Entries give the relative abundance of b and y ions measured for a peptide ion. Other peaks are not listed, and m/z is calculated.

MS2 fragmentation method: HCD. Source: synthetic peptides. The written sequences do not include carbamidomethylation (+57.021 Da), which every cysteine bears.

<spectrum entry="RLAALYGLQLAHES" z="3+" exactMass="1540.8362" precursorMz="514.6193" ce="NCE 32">
<masses>106.050 222.098 235.092 263.179 270.192 278.640 341.230 342.669 344.711 372.151 373.221 399.211 412.267 429.763 443.188 493.793 509.254 525.351 550.335 556.273 654.383 684.331 688.414 718.904 745.436 797.415 854.437 858.520 986.578 1017.500 1170.699</masses>
<heights>0.02 0.01 0.01 0.01 0.01 0.01 0.02 0.03 0.04 0.40 0.09 0.02 0.33 0.01 0.30 0.01 0.01 1.00 0.01 0.28 0.01 0.18 0.16 0.01 0.80 0.04 0.13 0.12 0.06 0.02 0.01</heights>
<assignment>"y1" "y4 2+" "y2" "b5 2+" "b2" "y5 2+" "b3" "y6 2+" "b6 2+" "y3" "b7 2+" "y7 2+" "b4" "b8 2+" "y4" "b9 2+" "y9 2+" "b5" "b10 2+" "y5" "b12 2+" "y6" "b6" "b13 2+" "b7" "y7" "y8" "b8" "b9" "y9" "b11"</assignment>
</spectrum>

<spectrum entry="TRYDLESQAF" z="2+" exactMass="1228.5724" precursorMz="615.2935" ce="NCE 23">
<masses>166.086 237.123 258.156 325.169 365.182 389.690 421.219 433.206 452.214 497.235 532.754 536.246 581.257 649.330 694.341 778.373 865.405 972.431 993.464 1064.501</masses>
<heights>0.53 0.61 0.05 0.01 0.06 0.20 0.01 0.14 0.10 0.49 1.00 0.08 0.03 0.20 0.01 0.61 0.22 0.02 0.91 0.54</heights>
<assignment>"y1" "y2" "b2" "b5 2+" "y3" "b6 2+" "b3" "b7 2+" "y4" "b8 2+" "b9 2+" "b4" "y5" "b5" "y6" "b6" "b7" "y8" "b8" "b9"</assignment>
</spectrum>

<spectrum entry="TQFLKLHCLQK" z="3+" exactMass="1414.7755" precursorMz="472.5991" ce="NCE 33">
<masses>147.113 230.114 275.171 343.176 388.255 399.718 463.766 514.771 520.308 548.286 593.842 657.871 685.345 798.429 926.524</masses>
<heights>1.00 0.33 0.05 0.04 0.04 0.05 0.29 0.03 0.18 0.15 0.45 0.04 0.29 0.20 0.13</heights>
<assignment>"y1" "b2" "y2" "y5 2+" "y3" "y6 2+" "y7 2+" "b8 2+" "y8 2+" "y4" "y9 2+" "y10 2+" "y5" "y6" "y7"</assignment>
</spectrum>

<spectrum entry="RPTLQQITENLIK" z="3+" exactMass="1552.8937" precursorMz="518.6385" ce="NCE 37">
<masses>147.113 187.144 254.161 260.197 298.679 355.209 359.211 362.709 373.281 419.251 468.293 469.775 487.324 596.352 616.366 699.404 717.414 724.410 830.498 837.494 958.557 1294.711</masses>
<heights>0.19 0.09 0.34 0.17 0.19 0.48 0.02 0.10 0.10 0.01 0.98 0.03 0.24 1.00 0.23 0.03 0.97 0.80 0.25 0.05 0.07 0.01</heights>
<assignment>"y1" "y3 2+" "b2" "y2" "b5 2+" "b3" "y6 2+" "b6 2+" "y3" "b7 2+" "b4" "b8 2+" "y4" "b5" "y5" "y12 2+" "y6" "b6" "y7" "b7" "y8" "b11"</assignment>
</spectrum>

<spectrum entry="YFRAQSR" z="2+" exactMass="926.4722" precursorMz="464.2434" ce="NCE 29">
<masses>175.119 262.151 309.178 311.139 382.712 390.210 461.247 467.240 538.277 666.336 753.368</masses>
<heights>0.89 0.20 0.09 0.16 0.25 0.21 1.00 0.25 0.06 0.27 0.37</heights>
<assignment>"y1" "y2" "y5 2+" "b2" "y6 2+" "y3" "y4" "b3" "b4" "b5" "b6"</assignment>
</spectrum>

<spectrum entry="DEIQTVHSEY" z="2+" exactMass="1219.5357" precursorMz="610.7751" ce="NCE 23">
<masses>182.081 245.077 358.161 398.156 432.198 486.219 488.740 520.238 535.215 587.267 634.283 735.331 823.394 863.389 976.473 1039.469</masses>
<heights>0.30 1.00 0.25 0.02 0.02 0.07 0.27 0.05 0.25 0.05 0.14 0.54 0.05 0.64 0.36 0.30</heights>
<assignment>"y1" "b2" "b3" "y3" "y7 2+" "b4" "y8 2+" "b9 2+" "y4" "b5" "y5" "y6" "b7" "y7" "y8" "b9"</assignment>
</spectrum>